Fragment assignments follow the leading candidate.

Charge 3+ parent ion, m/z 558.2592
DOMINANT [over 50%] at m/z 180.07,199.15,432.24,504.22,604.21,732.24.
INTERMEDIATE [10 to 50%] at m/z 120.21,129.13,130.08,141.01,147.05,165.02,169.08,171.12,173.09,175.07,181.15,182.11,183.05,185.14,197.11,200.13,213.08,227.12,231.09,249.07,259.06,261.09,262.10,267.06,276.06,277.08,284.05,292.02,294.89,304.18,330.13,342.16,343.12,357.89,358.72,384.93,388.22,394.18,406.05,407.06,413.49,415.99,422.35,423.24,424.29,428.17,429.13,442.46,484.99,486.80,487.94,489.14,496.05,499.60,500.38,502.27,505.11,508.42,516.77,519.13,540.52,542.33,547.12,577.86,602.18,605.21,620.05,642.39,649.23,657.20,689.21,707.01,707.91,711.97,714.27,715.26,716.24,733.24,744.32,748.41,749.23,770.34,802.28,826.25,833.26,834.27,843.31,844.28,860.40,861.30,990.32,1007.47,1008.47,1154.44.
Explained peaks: y1 +R (175.07) | y2 +E (304.18) | y3 +K (432.24) | y4 +D (547.12) | y5 +G (604.21) | y6 +Q (732.24) | y7 +Q (860.40) | y8 +F (1007.47) | y8 2+ (504.22) | y9 +F (1154.44) | y9 2+ (577.86) | y10 2+ +E (642.39) | y11 2+ +E (707.01) | b2 +IM[Oxidation] (261.09) | b4 +EE (519.13) | immonium F (120.21) | y5 iso1 (605.21) | y6 iso1 (733.24) | y7 iso1 (861.30) | y8 iso1 (1008.47)
Matches:
#1 IM[Oxidation]EEFFQQGDKER: confident
PTMs: oxidation on M2
Molecular formula: C72H109N19O25S
Share of listed intensity explained: 29%
Backbone bonds with an ion: 11 of 12
Taxon: Rattus norvegicus
Observed mass: 1671.756 Da

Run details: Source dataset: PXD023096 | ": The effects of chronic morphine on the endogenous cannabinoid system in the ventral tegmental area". This one is from Rattus norvegicus. MS used: Orbitrap Fusion Lumos. Fragment m/z values are accurate only to about 0.5.